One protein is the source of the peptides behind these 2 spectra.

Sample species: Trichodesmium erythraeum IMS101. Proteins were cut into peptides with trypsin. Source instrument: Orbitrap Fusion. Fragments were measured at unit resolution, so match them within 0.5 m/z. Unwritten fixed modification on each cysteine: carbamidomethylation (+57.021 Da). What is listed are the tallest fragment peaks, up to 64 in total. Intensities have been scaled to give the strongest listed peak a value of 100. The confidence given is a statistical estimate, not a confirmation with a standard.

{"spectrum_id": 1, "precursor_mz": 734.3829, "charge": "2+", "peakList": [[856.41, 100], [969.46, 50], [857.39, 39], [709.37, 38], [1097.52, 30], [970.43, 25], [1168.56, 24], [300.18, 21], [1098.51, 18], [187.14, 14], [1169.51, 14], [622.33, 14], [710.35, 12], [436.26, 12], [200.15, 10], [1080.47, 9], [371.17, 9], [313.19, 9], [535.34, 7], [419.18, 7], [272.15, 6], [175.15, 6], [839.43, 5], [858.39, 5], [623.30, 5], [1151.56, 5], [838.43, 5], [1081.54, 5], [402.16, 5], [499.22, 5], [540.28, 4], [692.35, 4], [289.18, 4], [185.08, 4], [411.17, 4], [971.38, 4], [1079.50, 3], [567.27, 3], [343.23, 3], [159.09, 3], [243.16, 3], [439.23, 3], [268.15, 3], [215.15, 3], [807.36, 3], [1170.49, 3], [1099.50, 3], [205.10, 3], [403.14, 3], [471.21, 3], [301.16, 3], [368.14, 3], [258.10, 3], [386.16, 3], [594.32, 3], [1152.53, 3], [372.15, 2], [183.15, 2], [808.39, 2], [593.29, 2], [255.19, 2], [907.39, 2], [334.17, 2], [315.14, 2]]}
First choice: GEIAQIFSSVFNR
P(correct): 0.99
Other contenders: none
Assigned peaks: y7 856.41, y8 969.46, y7 isotope 857.39, y6 709.37, y9 1097.52, y8 isotope 970.43, y10 1168.56, b3 300.18, y9 isotope 1098.51, b2 187.14, y10 isotope 1169.51, y5 622.33, y6 isotope 710.35, y3 436.26, y9-NH3 1080.47, b4 371.17, y4 535.34, y3-NH3 419.18, y1 175.15, y7-NH3 839.43, y5 isotope 623.30, y7-H2O 838.43, y9-NH3 isotope 1081.54, b5 499.22, y6-NH3 692.35, y2 289.18, y9-H2O 1079.50, a4 343.23, a2 159.09, a5 471.21, b6-H2O 594.32, b4 isotope 372.15

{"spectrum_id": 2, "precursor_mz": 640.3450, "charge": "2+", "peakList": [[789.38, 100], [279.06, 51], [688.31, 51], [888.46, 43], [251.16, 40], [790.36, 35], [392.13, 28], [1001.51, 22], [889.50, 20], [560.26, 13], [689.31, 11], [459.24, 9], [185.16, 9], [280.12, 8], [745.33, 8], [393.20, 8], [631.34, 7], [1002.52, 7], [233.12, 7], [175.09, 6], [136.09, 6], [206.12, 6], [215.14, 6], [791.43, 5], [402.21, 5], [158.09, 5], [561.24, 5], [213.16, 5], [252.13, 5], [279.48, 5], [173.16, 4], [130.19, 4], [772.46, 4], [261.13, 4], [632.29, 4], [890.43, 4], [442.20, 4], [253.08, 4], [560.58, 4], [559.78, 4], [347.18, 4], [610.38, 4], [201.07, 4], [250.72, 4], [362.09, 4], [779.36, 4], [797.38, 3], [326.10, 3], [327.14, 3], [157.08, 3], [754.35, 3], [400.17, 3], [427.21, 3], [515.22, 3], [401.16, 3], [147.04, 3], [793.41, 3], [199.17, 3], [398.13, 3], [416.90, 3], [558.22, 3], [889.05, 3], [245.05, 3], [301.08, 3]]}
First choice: MFLVTGATGGLGR
P(correct): 0.99
Other contenders: none
Assigned peaks: y9 789.38, b2 279.06, y8 688.31, y10 888.46, a2 251.16, y9 isotope 790.36, b3 392.13, y11 1001.51, y6 560.26, y8 isotope 689.31, y5 459.24, b3 isotope 393.20, y11 isotope 1002.52, y1 175.09, y2-NH3 215.14, y4 402.21, y1-NH3 158.09, y9-NH3 772.46, b2-H2O 261.13, y5-NH3 442.20, y1-H2O 157.08, a8 793.41

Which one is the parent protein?
NmrA-like (Tery_3563, Q10YM7).

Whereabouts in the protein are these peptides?
MFLVTGATGGLGR (1-13), GEIAQIFSSVFNR (207-219).

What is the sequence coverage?
The peptides include 26 of the 291 residues of the protein (9%).